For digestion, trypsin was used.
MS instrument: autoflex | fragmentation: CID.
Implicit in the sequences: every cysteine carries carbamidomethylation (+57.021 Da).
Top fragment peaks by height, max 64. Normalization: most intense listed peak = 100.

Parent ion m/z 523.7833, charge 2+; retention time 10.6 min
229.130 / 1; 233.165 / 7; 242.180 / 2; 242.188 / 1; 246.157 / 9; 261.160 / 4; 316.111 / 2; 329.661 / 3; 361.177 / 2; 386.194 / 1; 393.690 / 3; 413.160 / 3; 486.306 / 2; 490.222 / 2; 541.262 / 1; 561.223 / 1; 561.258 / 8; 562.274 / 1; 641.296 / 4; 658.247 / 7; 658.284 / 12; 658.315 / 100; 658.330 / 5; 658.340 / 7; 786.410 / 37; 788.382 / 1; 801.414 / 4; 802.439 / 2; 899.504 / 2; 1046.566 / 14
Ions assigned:
246.157  y_2
361.177  y_3
490.222  y_4
561.258  y_5
658.315  y_6
329.661  y_6 2+
786.410  y_7
899.504  y_8
261.160  b_2
486.306  b_4
801.414  b_7
229.130  y_2-NH3
641.296  y_6-NH3
233.165  a_2
1046.566  precursor
242.188  int IK
316.111  int AED
Suggested sequence: FIKPAEDAR (prob. 0.99)
PTMs: none; Formula: C47H75N13O14; Bonds covered: 7 of 8; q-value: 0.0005; Neutral mass: 1045.552 Da; Stretches of unproven order: A8-R9